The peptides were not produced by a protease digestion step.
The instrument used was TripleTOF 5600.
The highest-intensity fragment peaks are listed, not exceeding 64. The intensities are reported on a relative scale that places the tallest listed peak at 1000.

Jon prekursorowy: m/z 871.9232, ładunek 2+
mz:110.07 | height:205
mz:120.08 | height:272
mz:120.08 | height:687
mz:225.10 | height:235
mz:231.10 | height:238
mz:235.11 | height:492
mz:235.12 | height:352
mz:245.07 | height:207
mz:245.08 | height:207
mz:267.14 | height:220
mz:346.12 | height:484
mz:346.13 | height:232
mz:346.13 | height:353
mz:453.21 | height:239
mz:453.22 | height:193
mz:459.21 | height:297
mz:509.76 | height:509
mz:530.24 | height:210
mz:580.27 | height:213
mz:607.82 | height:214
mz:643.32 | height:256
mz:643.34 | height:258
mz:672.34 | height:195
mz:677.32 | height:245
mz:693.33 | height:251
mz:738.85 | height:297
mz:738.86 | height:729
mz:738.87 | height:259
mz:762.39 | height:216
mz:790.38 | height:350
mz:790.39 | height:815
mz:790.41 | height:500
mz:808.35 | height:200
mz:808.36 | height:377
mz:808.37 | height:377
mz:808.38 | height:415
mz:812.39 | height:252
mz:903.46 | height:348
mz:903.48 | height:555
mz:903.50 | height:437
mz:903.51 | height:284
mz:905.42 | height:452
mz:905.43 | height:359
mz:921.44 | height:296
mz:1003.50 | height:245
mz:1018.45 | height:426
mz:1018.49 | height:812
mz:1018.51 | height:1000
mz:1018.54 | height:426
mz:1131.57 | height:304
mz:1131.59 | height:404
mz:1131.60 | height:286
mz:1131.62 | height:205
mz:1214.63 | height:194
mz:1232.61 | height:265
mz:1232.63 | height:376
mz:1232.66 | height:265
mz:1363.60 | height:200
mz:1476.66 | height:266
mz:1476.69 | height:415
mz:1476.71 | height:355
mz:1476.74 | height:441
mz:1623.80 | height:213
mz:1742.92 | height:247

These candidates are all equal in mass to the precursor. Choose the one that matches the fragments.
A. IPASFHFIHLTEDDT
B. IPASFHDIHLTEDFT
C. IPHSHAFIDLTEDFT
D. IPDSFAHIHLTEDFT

C
Looking at matched b and y ions, we get 2 for A, 9 for B, 12 for C and 9 for D.

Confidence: confident
Fragment annotation: 1018.51 (b9+); 738.86 (b13++); 903.48 (b8+); 509.76 (b9++); 790.41 (b7+); 1232.63 (b11+); 1476.71 (b13+); 459.21 (PHSH internal); 1131.60 (b10+); 120.08 (imm F); 643.34 (b6+); 812.39 (b14++); 267.14 (y2+); 607.82 (b11-H2O++); 1623.80 (b14+); 110.07 (imm H); 672.34 (b12-H2O++); 1214.63 (b11-H2O+)